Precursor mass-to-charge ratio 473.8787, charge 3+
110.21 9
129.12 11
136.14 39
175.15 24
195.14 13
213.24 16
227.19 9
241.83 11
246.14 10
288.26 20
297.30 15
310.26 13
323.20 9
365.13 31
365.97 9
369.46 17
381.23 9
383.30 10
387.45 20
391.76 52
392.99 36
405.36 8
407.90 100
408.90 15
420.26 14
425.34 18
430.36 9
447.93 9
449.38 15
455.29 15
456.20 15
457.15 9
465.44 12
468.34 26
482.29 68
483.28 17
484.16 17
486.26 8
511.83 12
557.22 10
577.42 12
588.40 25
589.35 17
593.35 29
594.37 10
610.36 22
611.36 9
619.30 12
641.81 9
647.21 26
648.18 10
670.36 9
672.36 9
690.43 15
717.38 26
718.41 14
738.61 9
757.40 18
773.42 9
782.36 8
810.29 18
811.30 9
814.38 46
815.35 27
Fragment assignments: 175.15 [y1 +R] | 288.26 [y2 +I] | 425.34 [y3 +H] | 482.29 [y4 +G] | 610.36 [y5 +Q] | 773.42 [y6 +Y] | 387.45 [y6²⁺] | 381.23 [b4] | 647.21 [b6 +CY] | 810.29 [b7 +Y] | 405.36 [b7²⁺] | 593.35 [y5-NH3] | 456.20 [a5] | 110.21 [imm. H] | 136.14 [imm. Y] | 483.28 [y4 M+1] | 594.37 [y5-NH3 M+1] | 611.36 [y5 M+1] | 648.18 [b6 M+1] | 811.30 [b7 M+1]
Peptide call: GGEHCYYQGHIR (very high, 99%)
PTMs: none; Molecular formula: C61H86N20O18S; Monoisotopic mass: 1418.6150 Da; Mass error: -0.5 ppm; Intensity explained: 33%; Bonds covered: 7 of 11; Protein's organism: Homo sapiens; Observed mass: 1418.614 Da; Order taken from the database: G1-H4, C5-Y6

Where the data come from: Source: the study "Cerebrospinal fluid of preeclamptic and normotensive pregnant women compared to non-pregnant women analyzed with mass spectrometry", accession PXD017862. Sampled organism(s): Homo sapiens. Experimental condition: material: cerebrospinal fluid. Proteins were digested with trypsin. Instrument: Orbitrap Fusion Lumos (fragmentation by HCD). Fragment masses are of low resolution, good to about 0.5 m/z.